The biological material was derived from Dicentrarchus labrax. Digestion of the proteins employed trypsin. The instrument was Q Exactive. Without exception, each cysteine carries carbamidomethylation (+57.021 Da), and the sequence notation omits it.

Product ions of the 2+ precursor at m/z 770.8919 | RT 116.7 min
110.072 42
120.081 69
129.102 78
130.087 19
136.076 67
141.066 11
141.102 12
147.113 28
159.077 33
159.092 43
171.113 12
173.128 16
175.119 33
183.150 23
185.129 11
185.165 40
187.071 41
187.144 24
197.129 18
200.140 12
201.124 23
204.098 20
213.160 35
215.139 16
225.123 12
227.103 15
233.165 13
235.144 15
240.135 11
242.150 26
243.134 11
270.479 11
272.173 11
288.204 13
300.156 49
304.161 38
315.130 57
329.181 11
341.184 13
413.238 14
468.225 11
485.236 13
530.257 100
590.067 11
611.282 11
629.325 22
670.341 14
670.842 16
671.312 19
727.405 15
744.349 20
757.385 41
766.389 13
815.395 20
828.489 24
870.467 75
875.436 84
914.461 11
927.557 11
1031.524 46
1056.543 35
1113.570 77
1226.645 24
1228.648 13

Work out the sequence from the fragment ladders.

Precursor: m/z 770.8919; charge: 2+; neutral mass: 1539.769 Da.

y ions, from the C-terminus, starting at water plus a proton (19.018):
y1 175.119: +156.101 = R
y2 304.161: +129.042 = E
y4 530.257: +226.096 = a gap that fits E + P (order open)
y5 629.325: +99.068 = V
y6 757.385: +128.060 = Q
y7 870.467: +113.082 = L/I
y8 1056.543: +186.076 = W
y9 1113.570: +57.027 = G
y10 1226.645: +113.075 = L/I
Gap from the last y ion to MH+: 314.13 = a gap that fits Q + W (order open)

Reading from the N-terminal end, the b series starts at a proton (1.007):
b? 187.071: +186.064 = a gap that fits W, or A + D, or E + G (order open)
b? 315.130: +128.059 = Q
b? 485.236: +170.106 = a gap that fits A + V, or G + L/I (order open)
b? 671.312: +186.076 = W

What the steps support is <gap 186.064>QLGWLQV<gap 226.096>ER; they leave the rest open. Each L may be isoleucine.

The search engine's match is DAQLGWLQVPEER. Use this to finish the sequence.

186.064 = DA (calculated 186.064)
226.096 = PE (calculated 226.095)
Whole peptide: calculated 1539.768 Da, measured 1539.769.

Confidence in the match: high, 99%
Interpreted peaks: 159.077 a2; 159.092 imm. W; 175.119 y1; 187.071 b2; 304.161 y2; 315.130 b3; 485.236 b5; 530.257 y4; 629.325 y5; 671.312 b6; 757.385 y6; 766.389 b7-H2O; 870.467 y7; 1056.543 y8; 1113.570 y9; 1226.645 y10